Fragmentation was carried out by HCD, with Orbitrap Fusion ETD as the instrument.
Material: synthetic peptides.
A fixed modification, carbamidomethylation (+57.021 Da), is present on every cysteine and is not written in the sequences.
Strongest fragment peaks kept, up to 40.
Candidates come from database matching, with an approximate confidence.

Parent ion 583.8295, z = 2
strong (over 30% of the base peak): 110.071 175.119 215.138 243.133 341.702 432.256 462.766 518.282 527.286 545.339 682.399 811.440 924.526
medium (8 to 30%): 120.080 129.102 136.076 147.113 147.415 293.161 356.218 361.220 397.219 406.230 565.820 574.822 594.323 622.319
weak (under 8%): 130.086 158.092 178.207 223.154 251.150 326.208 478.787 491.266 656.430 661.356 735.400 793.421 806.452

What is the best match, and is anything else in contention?
LELEHLASVR (very high, 99%)

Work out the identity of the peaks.
b2 at 243.133 | y6 at 682.399 | y8²⁺ at 462.766 | y8 at 924.526 | y5 at 545.339 | y6²⁺ at 341.702 | y4 at 432.256 | y7 at 811.440 | a2 at 215.138 | y9²⁺ at 527.286 | y9-H2O²⁺ at 518.282 | y1 at 175.119 | immonium H at 110.071 | y7-H2O²⁺ at 397.219 | y3 at 361.220 | a5 at 594.323 | b5 at 622.319 | prec-H2O²⁺ at 574.822 | b3 at 356.218 | y7²⁺ at 406.230 | int(HL) at 251.150 | b6 at 735.400 | int(HL-CO) at 223.154 | y1-NH3 at 158.092

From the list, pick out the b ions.
b2, b3, b5 and b6.